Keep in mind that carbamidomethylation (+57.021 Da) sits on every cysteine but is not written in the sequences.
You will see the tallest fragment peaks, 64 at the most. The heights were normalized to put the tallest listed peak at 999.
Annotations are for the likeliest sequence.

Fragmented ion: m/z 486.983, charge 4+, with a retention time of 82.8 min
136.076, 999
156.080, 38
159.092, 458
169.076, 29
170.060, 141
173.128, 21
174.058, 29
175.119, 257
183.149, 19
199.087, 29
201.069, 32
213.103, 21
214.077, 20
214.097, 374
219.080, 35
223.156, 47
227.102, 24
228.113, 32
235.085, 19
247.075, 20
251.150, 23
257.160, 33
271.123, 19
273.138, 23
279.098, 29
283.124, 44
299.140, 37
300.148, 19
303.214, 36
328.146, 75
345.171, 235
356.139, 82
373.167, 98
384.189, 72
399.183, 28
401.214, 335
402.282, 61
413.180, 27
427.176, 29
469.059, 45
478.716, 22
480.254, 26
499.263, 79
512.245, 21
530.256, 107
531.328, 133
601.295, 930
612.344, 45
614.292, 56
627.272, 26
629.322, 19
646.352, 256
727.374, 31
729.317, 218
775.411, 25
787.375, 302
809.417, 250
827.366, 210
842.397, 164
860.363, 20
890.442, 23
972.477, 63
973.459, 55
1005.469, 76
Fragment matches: y1 +R (175.119); y2 +K (303.214); y3 +V (402.282); y4 +E (531.328); y5 +D (646.352); y6 +Y (809.417); y7 +Y (972.477); b2 +MD (247.075); b7²⁺ (373.167); b8 +D (860.363); b9 +I (973.459); y4-H2O²⁺ (257.160); y5-NH3 (629.322); b9-NH3²⁺ (478.716); a2 (219.080); imm(Y) (136.076)
Top hit: MDDVRAGDIYYDEVKR
ID confidence: confident, 99%
Mods: none
Formula: C83H129N23O29S
Intensity explained: 33%
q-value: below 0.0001
From protein: Pentacotripeptide-repeat region of PRORP domain-containing protein (LtaPh_2904451, A0A640KL19)
Location: 462-477
Measured neutral mass: 1943.903 Da
Order not shown by the fragments: M1-D2, D3-G7

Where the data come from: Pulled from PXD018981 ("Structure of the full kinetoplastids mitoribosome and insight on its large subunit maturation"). Organisms in this study: Leishmania tarentolae and Trypanosoma cruzi cruzi. Proteins were subjected to digestion with trypsin. MS/MS acquired on Q Exactive.